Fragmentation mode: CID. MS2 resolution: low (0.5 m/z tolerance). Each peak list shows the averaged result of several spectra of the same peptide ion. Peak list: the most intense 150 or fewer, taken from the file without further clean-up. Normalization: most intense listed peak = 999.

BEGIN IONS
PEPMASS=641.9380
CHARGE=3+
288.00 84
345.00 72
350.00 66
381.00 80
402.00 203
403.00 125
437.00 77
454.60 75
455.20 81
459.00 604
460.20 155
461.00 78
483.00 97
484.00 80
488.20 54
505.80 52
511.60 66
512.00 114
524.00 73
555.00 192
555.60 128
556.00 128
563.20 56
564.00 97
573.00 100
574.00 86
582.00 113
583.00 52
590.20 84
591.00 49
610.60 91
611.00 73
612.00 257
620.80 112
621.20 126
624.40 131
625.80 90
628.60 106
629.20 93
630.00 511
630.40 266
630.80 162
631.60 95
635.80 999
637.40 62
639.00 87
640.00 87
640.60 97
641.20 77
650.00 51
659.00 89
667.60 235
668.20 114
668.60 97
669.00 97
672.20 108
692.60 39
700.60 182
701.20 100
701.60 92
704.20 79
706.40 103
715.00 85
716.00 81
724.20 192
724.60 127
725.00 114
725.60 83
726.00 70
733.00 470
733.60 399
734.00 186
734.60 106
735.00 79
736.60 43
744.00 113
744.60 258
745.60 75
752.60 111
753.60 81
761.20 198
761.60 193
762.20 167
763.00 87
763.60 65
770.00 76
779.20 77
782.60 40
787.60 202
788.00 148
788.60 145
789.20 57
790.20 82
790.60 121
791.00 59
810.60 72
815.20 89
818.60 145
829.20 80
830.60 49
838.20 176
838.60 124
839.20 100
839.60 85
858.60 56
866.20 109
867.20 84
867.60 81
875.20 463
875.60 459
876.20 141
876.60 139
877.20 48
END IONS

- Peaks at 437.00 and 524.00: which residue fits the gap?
  It works out to 87.00, which fits serine (S) (residue mass 87.03).

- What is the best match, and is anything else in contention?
  TFTSSGSM(ox)SGGM(ox)GGGMGGGIR (99%)

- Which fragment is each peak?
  {"288.00": "y2", "345.00": "y3", "350.00": "b3", "402.00": "y4", "437.00": "b4", "454.60": "y10^2", "459.00": "y5", "511.60": "y12^2", "524.00": "b5", "590.20": "y6", "610.60": "b13^2", "628.60": "y14^2", "630.00": "b14-18^2 or y7-17", "635.80": "prec-18^3", "667.60": "b15^2", "668.20": "b7", "672.20": "y15^2", "700.60": "y16^2", "704.20": "y8", "733.00": "b16^2", "761.20": "y9", "790.20": "b18^2", "815.20": "b8", "818.60": "b19^2", "838.20": "y19^2", "875.20": "b20^2"}